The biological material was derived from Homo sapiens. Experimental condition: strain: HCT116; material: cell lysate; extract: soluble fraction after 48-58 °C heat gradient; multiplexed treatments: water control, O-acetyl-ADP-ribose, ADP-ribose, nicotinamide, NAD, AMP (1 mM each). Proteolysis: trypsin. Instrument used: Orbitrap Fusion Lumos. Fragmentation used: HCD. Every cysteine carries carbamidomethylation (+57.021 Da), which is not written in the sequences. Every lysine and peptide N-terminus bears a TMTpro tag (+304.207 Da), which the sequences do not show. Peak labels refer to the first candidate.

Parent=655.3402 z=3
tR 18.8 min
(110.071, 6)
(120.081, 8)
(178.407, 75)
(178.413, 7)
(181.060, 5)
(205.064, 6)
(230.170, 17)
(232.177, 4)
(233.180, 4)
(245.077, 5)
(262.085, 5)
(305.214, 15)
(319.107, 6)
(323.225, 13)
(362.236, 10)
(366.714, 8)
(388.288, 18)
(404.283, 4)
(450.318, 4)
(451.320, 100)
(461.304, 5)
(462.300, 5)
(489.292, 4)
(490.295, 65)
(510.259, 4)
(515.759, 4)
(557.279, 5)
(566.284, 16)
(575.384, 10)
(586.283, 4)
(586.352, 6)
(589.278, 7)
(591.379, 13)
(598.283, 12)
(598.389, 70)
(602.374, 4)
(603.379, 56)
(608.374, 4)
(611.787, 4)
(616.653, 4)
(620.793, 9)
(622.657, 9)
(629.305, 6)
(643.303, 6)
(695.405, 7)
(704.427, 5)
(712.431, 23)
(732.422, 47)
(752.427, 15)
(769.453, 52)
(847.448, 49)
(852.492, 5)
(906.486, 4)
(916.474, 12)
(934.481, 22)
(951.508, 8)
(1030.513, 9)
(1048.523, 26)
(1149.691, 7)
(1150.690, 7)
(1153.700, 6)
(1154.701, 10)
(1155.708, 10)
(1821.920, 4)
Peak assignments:
451.320  y1
598.389  y2
712.431  y3
769.453  y4
362.236  b1
490.295  b2
603.379  b3
732.422  b4
847.448  b5
934.481  b6
1048.523  b7
695.405  y3-NH3
752.427  y4-NH3
852.492  y5-CH4SO
586.352  b3-NH3
462.300  a2
575.384  a3
704.427  a4
906.486  a6
205.064  int M(ox)G
245.077  int ED
262.085  int NM(ox)
319.107  int NM(ox)G
120.081  Imm-F
305.214  intact tag
ID: GQLEDSNM(ox)GNFK
Match probability: 0.99
Alternative assignments: none
PTMs: oxidation on M8; Chemical formula: C71[13C]14H136N18[15N]4O28S; Precursor mass error: +1.1 ppm; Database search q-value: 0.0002; From protein: Sorting nexin-16 (SNX16, P57768); Position in protein: 42-53; Taxon: Homo sapiens; Neutral mass: 1962.999 Da